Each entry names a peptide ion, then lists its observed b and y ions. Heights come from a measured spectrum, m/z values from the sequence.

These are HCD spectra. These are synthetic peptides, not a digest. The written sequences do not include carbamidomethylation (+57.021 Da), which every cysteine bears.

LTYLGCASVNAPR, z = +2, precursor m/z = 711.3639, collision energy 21
175.119 2 y1
215.139 12 b2
272.172 31 y2
343.209 13 y3
378.202 39 b3
437.714 1 y8^2
457.252 22 y4
466.224 3 y9^2
491.286 29 b4
522.766 12 y10^2
548.308 9 b5
556.320 13 y5
604.298 100 y11^2
643.352 32 y6
654.822 16 y12^2
708.339 8 b6
714.389 29 y7
779.376 8 b7
866.408 3 b8
874.420 27 y8
931.441 97 y9
965.476 3 b9
1044.526 27 y10
1079.519 4 b10
1150.556 8 b11
1207.589 10 y11
1247.609 1 b12
1308.636 1 y12

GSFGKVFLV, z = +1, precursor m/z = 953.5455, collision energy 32
231.170 2 y2
292.129 6 b3
349.151 25 b4
378.239 1 y3
477.246 32 b5
576.314 100 b6
605.402 5 y5
662.424 5 y6
723.382 44 b7
809.492 2 y7
836.466 32 b8

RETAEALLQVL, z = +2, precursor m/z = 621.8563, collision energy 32
132.102 7 y1
231.170 17 y2
286.151 1 b2
329.661 8 b6^2
359.229 2 y3
386.203 14 b7^2
442.745 8 b8^2
458.236 1 b4
556.309 4 b10^2
587.278 9 b5
658.315 44 b6
771.400 100 b7
884.484 49 b8
1012.542 66 b9
1111.611 2 b10

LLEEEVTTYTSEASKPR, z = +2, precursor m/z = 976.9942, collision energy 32
175.119 5 y1
227.175 33 b2
272.172 27 y2
356.218 16 b3
400.267 8 y3
485.261 16 b4
487.299 8 y4
519.764 1 y9^2
558.336 18 y5
570.288 1 y10^2
614.303 18 b5
620.812 2 y11^2
670.346 4 y12^2
687.378 7 y6
713.372 8 b6
734.868 2 y13^2
774.410 23 y7
799.389 6 y14^2
814.419 3 b7
863.910 6 y15^2
875.458 45 y8
920.452 2 y16^2
1038.521 46 y9
1139.569 47 y10
1179.578 1 b10
1240.617 100 y11
1339.685 37 y12
1468.728 17 y13
1597.770 11 y14
1726.813 9 y15

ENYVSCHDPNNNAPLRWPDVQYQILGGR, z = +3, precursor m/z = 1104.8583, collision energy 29
175.119 1 y1
244.093 13 b2
289.162 2 y3
402.246 3 y4
407.156 21 b3
506.225 5 b4
515.330 2 y5
593.257 1 b5
753.287 2 b6
794.423 3 y13^2
806.452 2 y7
890.346 5 b7
899.492 13 y15^2
935.010 8 y16^2
941.418 3 b16^2
992.032 5 y17^2
1005.373 28 b8
1033.579 18 y9
1049.053 2 y18^2
1140.498 7 b19^2
1154.601 100 y20^2
1190.032 2 b20^2
1212.114 21 y21^2
1245.659 7 y11
1254.062 2 b21^2
1280.644 14 y22^2
1360.659 8 y23^2
1404.175 23 y24^2
1431.738 3 y12
1453.709 4 y25^2
1515.592 2 b13